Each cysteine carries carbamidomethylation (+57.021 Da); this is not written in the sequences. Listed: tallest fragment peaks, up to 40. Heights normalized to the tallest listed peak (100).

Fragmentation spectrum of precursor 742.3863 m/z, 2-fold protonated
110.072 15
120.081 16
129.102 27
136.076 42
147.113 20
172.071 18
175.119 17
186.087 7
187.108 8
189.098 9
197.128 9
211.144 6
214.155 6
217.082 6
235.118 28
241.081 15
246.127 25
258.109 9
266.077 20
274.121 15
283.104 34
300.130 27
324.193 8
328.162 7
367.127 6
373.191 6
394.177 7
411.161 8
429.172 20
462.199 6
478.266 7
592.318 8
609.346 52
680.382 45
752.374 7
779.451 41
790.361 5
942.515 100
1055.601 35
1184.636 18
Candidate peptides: {"NGQEIYVAPHLSR": "near certain"}
PTMs: none
Formula: C65H102N20O20
Monoisotopic mass: 1482.7579 Da
Precursor error: +0.1 ppm
Bond coverage: 8 of 12
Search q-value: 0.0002
Protein match: Polyadenylate-binding protein, cytoplasmic and nuclear (PAB1, P04147)
Precursor neutral mass: 1482.758 Da
Assigned peaks: 110.072 is imm H | 136.076 is imm Y | 172.071 is b2 | 175.119 is y1 | 186.087 is int GQ | 235.118 is int PH | 258.109 is int QE | 283.104 is b3-NH3 | 300.130 is b3 | 411.161 is b4-H2O | 429.172 is b4 | 592.318 is y5-NH3 | 609.346 is y5 | 680.382 is y6 | 779.451 is y7 | 942.515 is y8 | 1055.601 is y9 | 1184.636 is y10

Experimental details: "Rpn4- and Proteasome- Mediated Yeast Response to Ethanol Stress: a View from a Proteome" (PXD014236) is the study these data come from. The sample was sourced from Saccharomyces cerevisiae. Recorded for this sample: medium: YPD. The protease used was trypsin. The instrument in this experiment was Q Exactive HF.